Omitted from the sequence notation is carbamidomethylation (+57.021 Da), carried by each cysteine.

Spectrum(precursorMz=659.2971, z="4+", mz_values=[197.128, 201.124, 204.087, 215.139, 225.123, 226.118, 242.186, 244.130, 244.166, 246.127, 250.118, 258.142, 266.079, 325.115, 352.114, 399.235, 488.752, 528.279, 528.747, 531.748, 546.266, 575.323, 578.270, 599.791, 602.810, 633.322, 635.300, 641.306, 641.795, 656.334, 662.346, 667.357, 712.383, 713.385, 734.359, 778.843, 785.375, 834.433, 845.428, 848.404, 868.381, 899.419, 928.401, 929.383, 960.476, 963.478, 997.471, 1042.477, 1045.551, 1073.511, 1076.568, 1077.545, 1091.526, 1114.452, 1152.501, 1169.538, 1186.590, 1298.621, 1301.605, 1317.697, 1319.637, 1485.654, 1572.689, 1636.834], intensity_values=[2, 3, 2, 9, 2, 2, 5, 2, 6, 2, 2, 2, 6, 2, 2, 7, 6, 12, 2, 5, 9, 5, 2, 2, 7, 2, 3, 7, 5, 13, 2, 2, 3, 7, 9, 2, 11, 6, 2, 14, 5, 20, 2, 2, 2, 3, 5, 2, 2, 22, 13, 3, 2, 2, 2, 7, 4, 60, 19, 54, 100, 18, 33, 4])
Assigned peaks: -
Leading candidate: no peptide assigned
Measured neutral mass: 2633.159 Da

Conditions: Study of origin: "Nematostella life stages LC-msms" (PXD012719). The sample material stems from Nematostella vectensis. The enzyme used for digestion was trypsin. The experiment used Q Exactive as its mass spectrometer. Multiply charged fragments may be listed at their singly charged m/z, since the data were charge-deconvoluted.